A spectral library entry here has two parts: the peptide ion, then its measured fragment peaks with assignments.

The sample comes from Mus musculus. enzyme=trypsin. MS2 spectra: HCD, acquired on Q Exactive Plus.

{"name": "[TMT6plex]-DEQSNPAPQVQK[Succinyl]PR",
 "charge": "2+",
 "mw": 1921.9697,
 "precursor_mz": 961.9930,
 "mz_array": [911.983, 803.372, 1120.610, 345.197, 971.462, 474.240, 952.519, 230.170, 272.172, 602.298, 226.118, 446.245, 689.331, 953.487, 1020.594, 1765.855, 255.145, 775.378, 433.112, 259.942, 903.474, 142.939, 852.505, 175.119, 785.362, 184.097, 574.303, 661.334, 900.424, 1234.652, 110.072, 273.212, 336.134, 453.245, 1321.684, 1665.835, 325.187, 158.964, 943.469, 136.076, 1579.791, 952.984, 314.152, 1578.782, 500.283, 681.358, 758.352, 483.257, 1023.560, 188.160, 628.341, 727.409, 313.163, 247.197, 786.353, 1449.735, 491.268, 212.140, 115.087, 671.321, 1423.698, 1196.574, 112.087, 1221.669],
 "intensity_array": [1.00, 0.95, 0.67, 0.64, 0.56, 0.55, 0.50, 0.43, 0.42, 0.42, 0.30, 0.29, 0.29, 0.26, 0.26, 0.25, 0.25, 0.23, 0.22, 0.21, 0.20, 0.20, 0.19, 0.19, 0.17, 0.17, 0.17, 0.16, 0.16, 0.15, 0.14, 0.14, 0.14, 0.13, 0.13, 0.12, 0.12, 0.12, 0.11, 0.11, 0.11, 0.11, 0.10, 0.10, 0.10, 0.09, 0.08, 0.08, 0.08, 0.08, 0.08, 0.07, 0.07, 0.07, 0.07, 0.07, 0.07, 0.07, 0.07, 0.07, 0.07, 0.06, 0.06, 0.06],
 "ion": ["", "b5", "y9", "b1", "b7", "b2", "y7", "whole tag", "y2", "b3", "internal PQ", "a2", "b4", "p-17(2+)", "", "", "y2-17", "a5", "", "", "", "", "", "y1", "b5-18", "", "a3", "a4", "b6", "y10", "", "", "", "internal PQVQ", "y11", "", "internal PQV", "", "a7", "", "y13+i", "p-18(2+)", "", "y13", "y3", "internal PQVQK[Succinyl]", "", "y3-17", "y8", "", "y4", "y5", "", "", "b5-17", "y12", "", "", "", "b4-18", "b11", "b9", "imm R-17", ""]}
Match probability: 90%